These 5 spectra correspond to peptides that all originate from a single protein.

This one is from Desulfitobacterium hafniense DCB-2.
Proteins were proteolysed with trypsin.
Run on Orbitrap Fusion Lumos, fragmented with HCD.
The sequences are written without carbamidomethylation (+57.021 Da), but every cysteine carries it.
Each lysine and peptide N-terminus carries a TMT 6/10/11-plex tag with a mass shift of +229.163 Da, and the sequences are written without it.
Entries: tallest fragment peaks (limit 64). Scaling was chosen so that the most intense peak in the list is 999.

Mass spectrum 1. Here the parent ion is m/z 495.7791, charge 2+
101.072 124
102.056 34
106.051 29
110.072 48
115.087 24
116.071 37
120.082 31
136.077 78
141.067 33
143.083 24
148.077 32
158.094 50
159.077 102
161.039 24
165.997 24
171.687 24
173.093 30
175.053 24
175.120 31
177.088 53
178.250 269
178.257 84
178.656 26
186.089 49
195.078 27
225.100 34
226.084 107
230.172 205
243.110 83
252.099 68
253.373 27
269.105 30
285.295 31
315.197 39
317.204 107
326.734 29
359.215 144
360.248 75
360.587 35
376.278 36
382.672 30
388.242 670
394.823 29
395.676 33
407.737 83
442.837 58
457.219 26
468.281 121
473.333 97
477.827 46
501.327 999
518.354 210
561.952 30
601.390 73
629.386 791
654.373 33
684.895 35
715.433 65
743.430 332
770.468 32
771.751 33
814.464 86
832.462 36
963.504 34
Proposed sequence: SALQNAAS
Posterior probability: 0.99
Fragment matches: 101.072 [immonium Q] | 106.051 [y1] | 115.087 [int AA-CO] | 143.083 [int AA] | 158.094 [int NA-CO] | 159.077 [y2-H2O] | 177.088 [y2] | 186.089 [int NA] | 230.172 [cleaved tag] | 243.110 [int QN] | 317.204 [b1] | 360.248 [a2] | 388.242 [b2] | 473.333 [a3] | 501.327 [b3] | 601.390 [a4] | 629.386 [b4] | 715.433 [a5] | 743.430 [b5] | 814.464 [b6]

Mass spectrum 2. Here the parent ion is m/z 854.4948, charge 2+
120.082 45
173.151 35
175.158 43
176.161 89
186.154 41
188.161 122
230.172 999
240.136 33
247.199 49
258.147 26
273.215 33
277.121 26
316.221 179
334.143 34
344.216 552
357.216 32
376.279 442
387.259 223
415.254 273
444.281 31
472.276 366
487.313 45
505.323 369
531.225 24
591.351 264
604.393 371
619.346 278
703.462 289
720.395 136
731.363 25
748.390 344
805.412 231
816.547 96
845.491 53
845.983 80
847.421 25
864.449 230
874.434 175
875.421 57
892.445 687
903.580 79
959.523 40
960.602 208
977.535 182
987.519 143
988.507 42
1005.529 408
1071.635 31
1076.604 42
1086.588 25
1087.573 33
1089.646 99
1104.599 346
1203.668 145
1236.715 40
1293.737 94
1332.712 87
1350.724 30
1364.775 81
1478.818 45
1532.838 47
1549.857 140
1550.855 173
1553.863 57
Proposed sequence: NAGFEGSIVVEK
Posterior probability: 0.99
Fragment matches: 120.082 [immonium F] | 230.172 [cleaved tag] | 240.136 [int GSI-H2O] | 258.147 [int GSI] | 277.121 [int FE] | 316.221 [a1] | 334.143 [int GFE] | 344.216 [b1] | 357.216 [int GSIV] | 376.279 [y1] | 387.259 [a2] | 415.254 [b2] | 444.281 [a3] | 472.276 [b3] | 487.313 [y2-H2O] | 505.323 [y2] | 591.351 [a4] | 604.393 [y3] | 619.346 [b4] | 703.462 [y4] | 720.395 [a5] | 731.363 [b5-NH3] | 748.390 [b5] | 805.412 [b6] | 816.547 [y5] | 845.491 [p-H2O++] | 845.983 [p-NH3++] | 864.449 [a7] | 874.434 [b7-H2O] | 875.421 [b7-NH3] | 892.445 [b7] | 903.580 [y6] | 960.602 [y7] | 977.535 [a8] | 987.519 [b8-H2O] | 988.507 [b8-NH3] | 1005.529 [b8] | 1071.635 [y8-H2O] | 1076.604 [a9] | 1086.588 [b9-H2O] | 1087.573 [b9-NH3] | 1089.646 [y8] | 1104.599 [b9] | 1203.668 [b10] | 1236.715 [y9] | 1293.737 [y10] | 1332.712 [b11] | 1364.775 [y11]

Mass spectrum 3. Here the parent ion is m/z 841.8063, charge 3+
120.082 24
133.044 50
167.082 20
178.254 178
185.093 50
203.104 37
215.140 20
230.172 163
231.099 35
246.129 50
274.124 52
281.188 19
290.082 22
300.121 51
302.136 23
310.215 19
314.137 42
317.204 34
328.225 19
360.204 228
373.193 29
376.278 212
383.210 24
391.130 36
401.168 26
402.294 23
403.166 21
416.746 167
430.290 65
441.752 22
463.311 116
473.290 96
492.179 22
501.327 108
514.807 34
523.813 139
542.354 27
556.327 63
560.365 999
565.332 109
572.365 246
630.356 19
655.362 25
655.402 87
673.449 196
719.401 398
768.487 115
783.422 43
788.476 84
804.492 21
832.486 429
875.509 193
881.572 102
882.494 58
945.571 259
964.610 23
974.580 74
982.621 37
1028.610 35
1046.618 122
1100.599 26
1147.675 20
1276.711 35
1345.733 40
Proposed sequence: SIAAM[Oxidation]LLTTECLVSDIPSK
Posterior probability: 0.99
Fragment matches: 133.044 [immonium C(cam)] | 167.082 [int PS-H2O] | 185.093 [int PS] | 203.104 [int TT] | 215.140 [int LT] | 230.172 [cleaved tag] | 231.099 [int TE] | 246.129 [int CL-CO] | 274.124 [int CL] | 290.082 [int EC] | 302.136 [int VSD] | 317.204 [b1] | 328.225 [y4-H2O++] | 373.193 [int CLV] | 376.278 [y1] | 391.130 [int TEC] | 402.294 [a2] | 403.166 [int ECL] | 430.290 [b2] | 463.311 [y2] | 492.179 [int TTEC] | 501.327 [b3] | 542.354 [y3-H2O] | 560.365 [y3] | 572.365 [b4] | 655.402 [b5-CH4SO] | 673.449 [y4] | 719.401 [b5] | 768.487 [b6-CH4SO] | 788.476 [y5] | 804.492 [a6] | 832.486 [b6] | 875.509 [y6] | 881.572 [b7-CH4SO] | 945.571 [b7] | 974.580 [y7] | 982.621 [b8-CH4SO] | 1028.610 [b8-H2O] | 1046.618 [b8] | 1147.675 [b9] | 1276.711 [b10]

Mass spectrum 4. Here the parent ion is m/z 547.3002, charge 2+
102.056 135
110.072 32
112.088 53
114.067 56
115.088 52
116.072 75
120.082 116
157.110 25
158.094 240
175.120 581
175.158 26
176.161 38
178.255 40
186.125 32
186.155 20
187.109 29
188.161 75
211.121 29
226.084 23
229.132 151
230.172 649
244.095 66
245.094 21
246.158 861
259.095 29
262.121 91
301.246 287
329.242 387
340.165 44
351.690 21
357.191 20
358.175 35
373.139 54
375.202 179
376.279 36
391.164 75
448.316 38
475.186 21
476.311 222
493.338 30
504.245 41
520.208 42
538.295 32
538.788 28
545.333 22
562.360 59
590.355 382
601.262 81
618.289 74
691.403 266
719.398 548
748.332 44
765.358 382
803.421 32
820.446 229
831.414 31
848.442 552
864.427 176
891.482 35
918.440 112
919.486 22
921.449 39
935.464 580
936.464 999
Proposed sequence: VFNEEAR
Posterior probability: 0.99
Fragment matches: 102.056 [immonium E] | 112.088 [immonium R-NH3] | 120.082 [immonium F] | 157.110 [y1-H2O] | 158.094 [y1-NH3] | 175.120 [y1] | 226.084 [int NE-H2O] | 229.132 [y2-NH3] | 230.172 [cleaved tag] | 244.095 [int NE] | 246.158 [y2] | 259.095 [int EE] | 262.121 [int FN] | 301.246 [a1] | 329.242 [b1] | 357.191 [y3-H2O] | 358.175 [y3-NH3] | 373.139 [int NEE] | 375.202 [y3] | 391.164 [int FNE] | 448.316 [a2] | 476.311 [b2] | 504.245 [y4] | 520.208 [int FNEE] | 538.295 [p-H2O++] | 538.788 [p-NH3++] | 562.360 [a3] | 590.355 [b3] | 601.262 [y5-NH3] | 618.289 [y5] | 691.403 [a4] | 719.398 [b4] | 748.332 [y6-NH3] | 765.358 [y6] | 820.446 [a5] | 831.414 [b5-NH3] | 848.442 [b5] | 891.482 [a6] | 919.486 [b6]

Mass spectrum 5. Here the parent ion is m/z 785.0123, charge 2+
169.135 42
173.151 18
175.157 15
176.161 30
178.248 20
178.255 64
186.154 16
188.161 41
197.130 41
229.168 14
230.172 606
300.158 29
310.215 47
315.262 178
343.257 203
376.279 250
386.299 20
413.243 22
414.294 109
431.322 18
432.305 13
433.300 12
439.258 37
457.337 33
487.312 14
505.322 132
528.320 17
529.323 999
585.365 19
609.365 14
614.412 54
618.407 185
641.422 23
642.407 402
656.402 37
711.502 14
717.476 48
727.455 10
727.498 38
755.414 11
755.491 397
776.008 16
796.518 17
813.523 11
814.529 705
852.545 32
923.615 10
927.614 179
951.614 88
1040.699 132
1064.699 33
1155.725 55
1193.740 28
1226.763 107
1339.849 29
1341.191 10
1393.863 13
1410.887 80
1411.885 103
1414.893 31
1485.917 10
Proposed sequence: IADILPVLEK
Posterior probability: 0.99
Fragment matches: 169.135 [int PV-CO] | 197.130 [int PV] | 230.172 [cleaved tag] | 300.158 [int ADI] | 310.215 [int LPV] | 315.262 [a1] | 343.257 [b1] | 376.279 [y1] | 386.299 [a2] | 413.243 [int ADIL] | 414.294 [b2] | 439.258 [int DILP] | 487.312 [y2-H2O] | 505.322 [y2] | 529.323 [b3] | 614.412 [a4] | 618.407 [y3] | 642.407 [b4] | 717.476 [y4] | 727.498 [a5] | 755.491 [b5] | 776.008 [p-H2O++] | 796.518 [y5-H2O] | 814.529 [y5] | 852.545 [b6] | 923.615 [a7] | 927.614 [y6] | 951.614 [b7] | 1040.699 [y7] | 1064.699 [b8] | 1155.725 [y8] | 1193.740 [b9] | 1226.763 [y9]

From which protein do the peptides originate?
Chaperonin GroEL (groEL, B8FNT7).

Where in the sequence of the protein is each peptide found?
VFNEEAR (6-12), IADILPVLEK (228-237), NAGFEGSIVVEK (454-465), SALQNAAS (499-506), SIAAMLLTTECLVSDIPSK (506-524).

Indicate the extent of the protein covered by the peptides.
They cover 10% of the protein, 55 of its 544 residues.